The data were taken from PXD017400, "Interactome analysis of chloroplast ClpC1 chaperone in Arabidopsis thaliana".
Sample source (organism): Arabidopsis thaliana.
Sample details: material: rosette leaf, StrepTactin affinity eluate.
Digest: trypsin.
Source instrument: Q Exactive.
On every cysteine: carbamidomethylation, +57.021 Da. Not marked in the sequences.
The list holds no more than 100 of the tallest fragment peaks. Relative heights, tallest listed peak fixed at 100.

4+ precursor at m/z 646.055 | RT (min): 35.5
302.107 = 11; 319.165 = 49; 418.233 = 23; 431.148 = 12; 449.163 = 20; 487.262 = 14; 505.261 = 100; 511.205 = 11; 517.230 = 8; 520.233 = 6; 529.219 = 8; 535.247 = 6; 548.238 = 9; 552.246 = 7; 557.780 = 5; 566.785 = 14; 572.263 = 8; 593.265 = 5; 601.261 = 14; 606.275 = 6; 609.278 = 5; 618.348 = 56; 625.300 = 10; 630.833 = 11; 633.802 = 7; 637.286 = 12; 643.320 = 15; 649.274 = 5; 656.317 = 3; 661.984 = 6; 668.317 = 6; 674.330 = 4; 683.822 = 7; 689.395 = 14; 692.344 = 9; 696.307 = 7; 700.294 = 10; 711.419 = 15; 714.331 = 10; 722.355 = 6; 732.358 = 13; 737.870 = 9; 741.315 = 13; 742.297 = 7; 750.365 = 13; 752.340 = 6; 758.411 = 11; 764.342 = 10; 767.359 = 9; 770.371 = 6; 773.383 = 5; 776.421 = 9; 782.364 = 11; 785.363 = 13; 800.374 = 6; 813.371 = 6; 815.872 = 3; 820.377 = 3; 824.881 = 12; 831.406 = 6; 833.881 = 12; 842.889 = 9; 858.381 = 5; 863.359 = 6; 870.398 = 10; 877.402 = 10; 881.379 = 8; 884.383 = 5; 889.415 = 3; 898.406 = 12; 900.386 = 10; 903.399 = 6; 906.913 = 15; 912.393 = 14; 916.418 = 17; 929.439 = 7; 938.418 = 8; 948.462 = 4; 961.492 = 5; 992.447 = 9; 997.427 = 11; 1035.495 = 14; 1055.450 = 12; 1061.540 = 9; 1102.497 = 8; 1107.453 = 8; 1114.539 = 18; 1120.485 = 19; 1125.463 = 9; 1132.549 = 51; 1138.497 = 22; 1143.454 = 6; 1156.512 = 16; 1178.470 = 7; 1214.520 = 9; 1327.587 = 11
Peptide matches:
  YDSTLGIFDADVKPSGDSALSVDGK plus an aluminium ion in place of three protons (+23.958 Da), site not determined 0.90
Ions assigned: 319.165 y3+ | 418.233 y4+ | 449.163 b4-H2O+ | 505.261 y5+ | 557.780 y12-H2O++ | 566.785 y12++ | 618.348 y6+ | 630.833 y13++ | 637.286 b6+ | 689.395 y7+ | 732.358 b7-H2O+ | 737.870 y15++ | 750.365 b7+ | 758.411 y8-H2O+ | 773.383 y16++ | 776.421 y8+ | 833.881 y17-H2O++ | 842.889 y17++ | 903.399 b17++ | 916.418 y18++ | 948.462 y10+ | 992.447 y20-H2O++ | 1035.495 y11+ | 1107.453 b10+ | 1114.539 y12-H2O+ | 1132.549 y12+